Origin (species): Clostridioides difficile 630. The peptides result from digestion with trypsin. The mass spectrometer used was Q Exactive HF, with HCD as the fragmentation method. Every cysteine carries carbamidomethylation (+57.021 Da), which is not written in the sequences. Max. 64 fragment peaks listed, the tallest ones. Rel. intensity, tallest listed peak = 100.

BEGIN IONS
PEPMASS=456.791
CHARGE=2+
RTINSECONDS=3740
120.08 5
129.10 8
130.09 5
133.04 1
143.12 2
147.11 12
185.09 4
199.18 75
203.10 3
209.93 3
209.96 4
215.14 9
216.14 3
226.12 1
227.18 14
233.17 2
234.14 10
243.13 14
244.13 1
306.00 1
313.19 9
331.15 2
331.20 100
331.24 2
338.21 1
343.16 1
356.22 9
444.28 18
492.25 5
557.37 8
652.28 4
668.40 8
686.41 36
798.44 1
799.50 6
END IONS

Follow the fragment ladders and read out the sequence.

Precursor: m/z 456.791; charge: 2+; neutral mass: 911.567 Da.

y-ion ladder, read starting at the C-terminus, from H2O plus a proton (19.018):
y1 147.11: +128.09 = K
y2 234.14: +87.03 = S
y3 331.20: +97.06 = P
y4 444.28: +113.08 = L/I
y5 557.37: +113.09 = L/I
y6 686.41: +129.04 = E
y7 799.50: +113.09 = L/I
The gap from the last y ion to the whole peptide (MH+) is 113.07, which corresponds to L/I

b series from the N-terminal end, starting value H+ (1.007):
b2 227.18: +226.17 = possibly L/I + L/I
b3 356.22: +129.04 = E

The spectrum is assigned to LIEILPSK, calculated mass 911.569 Da. The steps do not tell L from I, so the letters chosen there are not shown by the ladders.

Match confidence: almost certain, 99%
Assigned peaks:
- 331.20: y3
- 199.18: a2
- 686.41: y6
- 444.28: y4
- 227.18: b2
- 243.13: int(IE)
- 147.11: y1
- 234.14: y2
- 356.22: b3
- 313.19: y3-H2O
- 215.14: int(IE-CO)
- 668.40: y6-H2O
- 557.37: y5
- 129.10: y1-H2O
- 799.50: y7
- 130.09: y1-NH3
- 185.09: int(PS)
- 216.14: y2-H2O
- 338.21: b3-H2O